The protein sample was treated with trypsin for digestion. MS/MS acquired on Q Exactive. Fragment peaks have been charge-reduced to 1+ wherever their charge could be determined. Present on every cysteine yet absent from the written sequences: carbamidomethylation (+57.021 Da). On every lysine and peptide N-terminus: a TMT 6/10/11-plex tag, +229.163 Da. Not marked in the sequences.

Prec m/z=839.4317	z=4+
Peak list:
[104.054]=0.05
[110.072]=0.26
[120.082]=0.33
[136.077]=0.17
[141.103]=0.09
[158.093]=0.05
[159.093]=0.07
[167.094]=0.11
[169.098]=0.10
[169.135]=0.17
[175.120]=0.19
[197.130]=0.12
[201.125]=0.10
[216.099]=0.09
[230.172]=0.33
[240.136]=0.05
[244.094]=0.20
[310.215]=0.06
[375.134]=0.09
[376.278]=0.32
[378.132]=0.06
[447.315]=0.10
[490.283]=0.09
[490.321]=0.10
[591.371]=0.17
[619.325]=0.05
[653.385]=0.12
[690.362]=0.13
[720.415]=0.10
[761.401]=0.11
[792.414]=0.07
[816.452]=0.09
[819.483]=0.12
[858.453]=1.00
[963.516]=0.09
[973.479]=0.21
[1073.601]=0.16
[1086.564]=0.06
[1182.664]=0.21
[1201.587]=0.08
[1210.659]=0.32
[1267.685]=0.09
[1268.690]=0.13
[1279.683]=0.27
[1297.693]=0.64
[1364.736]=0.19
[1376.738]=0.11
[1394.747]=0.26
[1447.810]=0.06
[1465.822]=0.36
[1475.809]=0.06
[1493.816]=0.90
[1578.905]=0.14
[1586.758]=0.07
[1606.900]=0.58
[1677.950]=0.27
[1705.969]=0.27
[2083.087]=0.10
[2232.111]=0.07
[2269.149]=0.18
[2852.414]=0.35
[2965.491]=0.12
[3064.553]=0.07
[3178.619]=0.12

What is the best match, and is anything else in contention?
RVTMELGGHSPVLVFDDADIDPAAEMLAR [near certain, 99%]

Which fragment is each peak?
175.120 [y(1)] | 490.283 [y(4)] | 619.325 [y(5)] | 690.362 [y(6)] | 761.401 [y(7)] | 858.453 [y(8)] | 973.479 [y(9)] | 1086.564 [y(10)] | 1201.587 [y(11)] | 1073.601 [b(8)] | 1210.659 [b(9)] | 1297.693 [b(10)] | 1394.747 [b(11)] | 1493.816 [b(12)] | 1606.900 [b(13)] | 1705.969 [b(14)] | 2083.087 [b(17)] | 2269.149 [b(19)] | 158.093 [y(1)-NH3] | 1279.683 [b(10)-H2O] | 1376.738 [b(11)-H2O] | 1475.809 [b(12)-H2O] | 1182.664 [a(9)] | 1465.822 [a(12)] | 1578.905 [a(13)] | 141.103 [internal PA-CO] | 169.098 [internal PA] | 169.135 [internal PV-CO] | 197.130 [internal PV] | 201.125 [internal VT] | 240.136 [internal PAA] | 310.215 [internal PVL] | 378.132 [internal FDD] | 104.054 [imm(M)] | 110.072 [imm(H)] | 120.082 [imm(F)] | 230.172 [whole tag]

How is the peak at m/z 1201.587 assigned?
m/z 1201.587 represents y(11), namely the last 11 residues (DIDPAAEMLAR), charge 1+.

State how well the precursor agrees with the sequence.
Compared with the calculated m/z (839.4310), the error amounts to +0.8 ppm.

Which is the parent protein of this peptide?
NAD-dependent succinate-semialdehyde dehydrogenase (gabD4, Q0JZI5), residues 245 to 273.